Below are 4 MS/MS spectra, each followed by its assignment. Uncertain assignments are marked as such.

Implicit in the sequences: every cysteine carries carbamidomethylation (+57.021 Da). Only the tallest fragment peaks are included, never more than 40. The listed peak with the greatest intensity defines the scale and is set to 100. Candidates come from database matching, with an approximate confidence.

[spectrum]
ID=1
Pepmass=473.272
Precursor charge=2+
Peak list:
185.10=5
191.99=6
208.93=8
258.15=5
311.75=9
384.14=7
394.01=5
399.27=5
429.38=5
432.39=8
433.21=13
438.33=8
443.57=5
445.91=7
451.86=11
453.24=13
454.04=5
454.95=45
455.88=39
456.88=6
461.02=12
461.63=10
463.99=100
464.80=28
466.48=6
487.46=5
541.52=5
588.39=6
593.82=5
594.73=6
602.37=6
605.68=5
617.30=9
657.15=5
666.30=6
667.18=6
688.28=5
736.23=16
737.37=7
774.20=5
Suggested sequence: none found
Measured neutral mass: 944.529 Da

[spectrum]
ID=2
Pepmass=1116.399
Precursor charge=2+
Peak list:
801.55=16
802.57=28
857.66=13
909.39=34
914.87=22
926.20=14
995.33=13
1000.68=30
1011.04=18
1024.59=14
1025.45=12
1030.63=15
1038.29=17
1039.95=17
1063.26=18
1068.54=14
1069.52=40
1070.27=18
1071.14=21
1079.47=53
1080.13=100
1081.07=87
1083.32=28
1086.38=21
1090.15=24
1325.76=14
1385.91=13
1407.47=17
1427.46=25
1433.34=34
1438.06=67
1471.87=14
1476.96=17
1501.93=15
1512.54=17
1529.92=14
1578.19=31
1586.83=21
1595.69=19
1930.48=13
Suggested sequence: none found
Measured neutral mass: 2230.783 Da

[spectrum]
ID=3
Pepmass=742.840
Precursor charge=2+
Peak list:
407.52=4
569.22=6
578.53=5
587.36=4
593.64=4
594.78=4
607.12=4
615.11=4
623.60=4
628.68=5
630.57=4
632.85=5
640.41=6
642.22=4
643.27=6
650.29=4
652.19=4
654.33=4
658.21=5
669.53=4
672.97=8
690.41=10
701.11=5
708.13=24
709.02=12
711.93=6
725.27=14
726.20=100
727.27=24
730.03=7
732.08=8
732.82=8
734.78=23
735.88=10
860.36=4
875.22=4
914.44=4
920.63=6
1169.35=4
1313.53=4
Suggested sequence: no confident match
Measured neutral mass: 1483.665 Da

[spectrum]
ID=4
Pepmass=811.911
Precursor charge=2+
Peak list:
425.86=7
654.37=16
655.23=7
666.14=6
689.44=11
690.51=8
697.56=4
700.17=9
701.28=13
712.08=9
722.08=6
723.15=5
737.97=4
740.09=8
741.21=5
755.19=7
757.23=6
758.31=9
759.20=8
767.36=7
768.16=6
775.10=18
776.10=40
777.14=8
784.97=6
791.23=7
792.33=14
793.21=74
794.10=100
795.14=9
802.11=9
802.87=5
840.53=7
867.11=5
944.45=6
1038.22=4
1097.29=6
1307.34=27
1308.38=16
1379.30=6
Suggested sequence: MIAPIVDEIAEMYK 0.90
Modified residues: none; Bonds covered: 1 of 13; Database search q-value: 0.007; Measured neutral mass: 1621.807 Da; Residues whose order the peaks leave open: M1-A3, P4-K14
Peaks accounted for: 654.37 [y11(2+)]

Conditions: The sample was prepared from Ceratopteris richardii. The protease used was trypsin. Instrument used: Orbitrap Fusion. Fragment m/z values are accurate only to about 0.5.